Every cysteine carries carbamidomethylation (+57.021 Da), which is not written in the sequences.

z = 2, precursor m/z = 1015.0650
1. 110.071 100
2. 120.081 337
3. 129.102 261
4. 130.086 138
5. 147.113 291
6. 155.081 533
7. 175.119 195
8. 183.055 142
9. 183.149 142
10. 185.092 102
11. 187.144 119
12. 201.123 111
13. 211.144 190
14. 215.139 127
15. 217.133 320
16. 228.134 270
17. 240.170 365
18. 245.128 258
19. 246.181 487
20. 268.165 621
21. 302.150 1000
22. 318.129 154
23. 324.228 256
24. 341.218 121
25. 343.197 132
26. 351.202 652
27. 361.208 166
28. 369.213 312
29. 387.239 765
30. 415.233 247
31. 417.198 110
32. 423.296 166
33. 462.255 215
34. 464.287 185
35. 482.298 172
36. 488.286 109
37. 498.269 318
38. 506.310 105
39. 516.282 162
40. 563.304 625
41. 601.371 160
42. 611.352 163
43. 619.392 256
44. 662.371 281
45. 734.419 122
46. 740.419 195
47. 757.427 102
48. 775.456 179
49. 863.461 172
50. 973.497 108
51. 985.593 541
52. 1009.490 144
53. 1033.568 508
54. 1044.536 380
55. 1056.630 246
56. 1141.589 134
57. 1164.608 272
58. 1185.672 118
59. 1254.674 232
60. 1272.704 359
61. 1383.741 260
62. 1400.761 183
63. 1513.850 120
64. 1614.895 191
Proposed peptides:
* FPGITIQSEAPLLVTTDVK, probability 0.99
PTMs: none
Elemental formula: C93H153N21O29
Calculated monoisotopic mass: 2028.1143 Da
Precursor mass error: +0.6 ppm
Bond coverage: 17 of 18
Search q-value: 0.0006
Measured neutral mass: 2028.115 Da
Ion assignments: imm(F) = 120.081, y1-H2O = 129.102, y1-NH3 = 130.086, y1 = 147.113, internal PG = 155.081, internal PL-CO = 183.149, internal IT-CO = 187.144, internal VT = 201.123, internal PL = 211.144, internal IT = 215.139, a2 = 217.133, b2 = 245.128, y2 = 246.181, internal PGI = 268.165, b3 = 302.150, internal TTD = 318.129, internal PLL = 324.228, y3-H2O = 343.197, y3 = 361.208, internal PGIT = 369.213, a4 = 387.239, b4 = 415.233, internal VTTD = 417.198, internal PLLV = 423.296, y4 = 462.255, internal PGITI = 482.298, a5 = 488.286, b5-H2O = 498.269, b5 = 516.282, y5 = 563.304, b6-H2O = 611.352, y6 = 662.371, b7 = 757.427, y7 = 775.456, b9 = 973.497, y9 = 985.593, b10 = 1044.536, y10 = 1056.630, b11 = 1141.589, y11 = 1185.672, b12 = 1254.674, y12 = 1272.704, y13-NH3 = 1383.741, y13 = 1400.761, y14 = 1513.850, y15 = 1614.895

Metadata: The study's record names Spodoptera frugiperda and Trichoplusia ni. The protease here was trypsin. Charge deconvolution was applied to those fragments whose charge was readable.